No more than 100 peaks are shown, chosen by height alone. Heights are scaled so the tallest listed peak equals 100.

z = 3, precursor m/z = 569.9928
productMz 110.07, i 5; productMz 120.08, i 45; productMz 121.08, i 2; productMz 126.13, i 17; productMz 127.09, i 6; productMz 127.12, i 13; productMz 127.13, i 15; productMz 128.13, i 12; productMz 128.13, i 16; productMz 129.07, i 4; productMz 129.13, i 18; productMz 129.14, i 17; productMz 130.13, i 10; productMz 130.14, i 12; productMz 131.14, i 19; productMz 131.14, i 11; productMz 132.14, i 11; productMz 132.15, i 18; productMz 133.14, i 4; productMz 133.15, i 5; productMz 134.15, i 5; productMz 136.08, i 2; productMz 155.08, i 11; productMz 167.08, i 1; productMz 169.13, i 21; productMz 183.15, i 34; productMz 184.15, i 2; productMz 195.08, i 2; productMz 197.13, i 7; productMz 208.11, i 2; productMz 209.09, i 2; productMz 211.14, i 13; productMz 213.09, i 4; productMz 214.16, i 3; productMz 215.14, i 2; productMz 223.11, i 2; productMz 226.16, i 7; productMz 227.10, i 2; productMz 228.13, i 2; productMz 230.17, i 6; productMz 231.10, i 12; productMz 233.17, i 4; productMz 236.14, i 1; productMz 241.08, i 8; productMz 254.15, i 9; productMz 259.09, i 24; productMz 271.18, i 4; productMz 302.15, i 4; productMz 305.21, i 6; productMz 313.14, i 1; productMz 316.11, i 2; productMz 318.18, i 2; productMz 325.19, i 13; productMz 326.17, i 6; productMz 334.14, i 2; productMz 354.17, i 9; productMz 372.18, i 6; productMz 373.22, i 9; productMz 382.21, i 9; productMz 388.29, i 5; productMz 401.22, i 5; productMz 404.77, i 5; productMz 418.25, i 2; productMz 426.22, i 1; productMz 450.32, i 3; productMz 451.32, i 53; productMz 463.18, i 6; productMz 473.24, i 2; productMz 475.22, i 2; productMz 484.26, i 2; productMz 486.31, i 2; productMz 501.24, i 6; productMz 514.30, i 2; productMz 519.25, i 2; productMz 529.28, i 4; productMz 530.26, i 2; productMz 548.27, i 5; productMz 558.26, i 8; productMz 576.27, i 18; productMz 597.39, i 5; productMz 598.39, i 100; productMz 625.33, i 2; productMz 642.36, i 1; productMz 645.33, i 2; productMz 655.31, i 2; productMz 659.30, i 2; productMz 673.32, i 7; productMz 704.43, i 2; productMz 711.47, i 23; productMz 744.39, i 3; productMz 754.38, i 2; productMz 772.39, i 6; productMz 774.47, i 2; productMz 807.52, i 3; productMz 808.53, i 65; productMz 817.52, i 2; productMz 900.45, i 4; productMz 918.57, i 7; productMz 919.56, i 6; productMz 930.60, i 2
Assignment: EEIFGPVQPLFK(+304.21) - near certain, 99%
PTMs: a TMTpro tag on K12
Theoretical neutral mass: 1706.9568 Da
Precursor mass error: -0.1 ppm
Share of listed intensity explained: 85%
Bond coverage: 10 of 11
Protein match: Aldehyde dehydrogenase X, mitochondrial (Aldh1b1, Q66HF8)
Neutral mass: 1706.957 Da
Residues the ladder does not order: none
Labelled peaks: 598.39 y2, 808.53 y4, 451.32 y1, 120.08 Imm-F, 183.15 PL-CO internal, 259.09 b2, 711.47 y3, 169.13 PV-CO internal, 131.14 tag reporter, 129.13 tag reporter, 132.15 tag reporter, 576.27 b5, 126.13 tag reporter, 129.14 tag reporter, 128.13 tag reporter, 127.13 tag reporter, 127.12 tag reporter, 211.14 PL internal, 325.19 PVQ internal, 231.10 a2, 130.14 tag reporter, 128.13 tag reporter, 131.14 tag reporter, 155.08 GP internal, 132.14 tag reporter, 130.13 tag reporter, 382.21 GPVQ internal, 354.17 b3-H2O, 254.15 GPV internal, 241.08 b2-H2O, 558.26 b5-H2O, 673.32 b6, 197.13 PV internal, 919.56 y5-NH3, 372.18 b3, 772.39 b7, 127.09 GP-CO internal, 501.24 b4-H2O, 305.21 whole tag, 401.22 FGPV internal, 134.15 tag reporter, 404.77 y4++, 548.27 a5, 133.15 tag reporter, 302.15 FGP internal, 900.45 b8, 133.14 tag reporter, 744.39 a7, 754.38 b7-H2O, 655.31 b6-H2O, 228.13 VQ internal, 121.08 Imm-F M+1, 184.15 PL-CO internal M+1, 318.18 IFG internal, 519.25 b4, 645.33 a6

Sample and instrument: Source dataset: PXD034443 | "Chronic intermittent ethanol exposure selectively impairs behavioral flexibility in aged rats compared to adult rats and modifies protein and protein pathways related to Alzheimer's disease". The sample analysed here came from Rattus norvegicus. Experimental condition: material: hippocampus; time: young adult (8 weeks old at start); tmt mix: ethanol gavage and water gavage rats; fraction: 2. The enzyme used for digestion was trypsin. The instrument was Q Exactive HF.